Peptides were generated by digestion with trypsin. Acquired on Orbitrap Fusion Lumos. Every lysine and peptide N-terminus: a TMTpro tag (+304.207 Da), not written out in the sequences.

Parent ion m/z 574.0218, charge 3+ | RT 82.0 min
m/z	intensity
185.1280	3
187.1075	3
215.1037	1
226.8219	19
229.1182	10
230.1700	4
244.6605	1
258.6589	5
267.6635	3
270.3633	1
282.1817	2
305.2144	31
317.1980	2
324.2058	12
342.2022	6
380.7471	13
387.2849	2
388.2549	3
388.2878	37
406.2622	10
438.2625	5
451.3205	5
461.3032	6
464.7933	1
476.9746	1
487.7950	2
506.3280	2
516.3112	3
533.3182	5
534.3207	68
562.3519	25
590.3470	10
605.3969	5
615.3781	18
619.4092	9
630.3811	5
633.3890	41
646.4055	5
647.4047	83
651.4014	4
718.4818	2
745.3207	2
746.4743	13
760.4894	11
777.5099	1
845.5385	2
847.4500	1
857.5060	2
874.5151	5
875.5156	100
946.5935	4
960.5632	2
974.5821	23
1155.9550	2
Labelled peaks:
internal IA 185.1280
internal DV-CO 187.1075
internal DV 215.1037
internal ID 229.1182
intact tag 305.2144
y3^2 317.1980
internal LID 342.2022
b1 406.2622
y1 451.3205
a2 506.3280
b2-H2O 516.3112
b2 534.3207
y2 562.3519
y3-H2O 615.3781
a3 619.4092
b3-NH3 630.3811
y3 633.3890
b3 647.4047
y4 746.4743
b4 760.4894
y5 845.5385
b5-H2O 857.5060
b5 875.5156
a6 946.5935
y6 960.5632
b6 974.5821
Peptide: TQLIDVIAE[Dehydrated]K (0.90)
Precursor mass error: +0.5 ppm
Explained intensity: 75%
Backbone bonds with an ion: 9 of 9
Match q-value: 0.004
Stretches of unproven order: none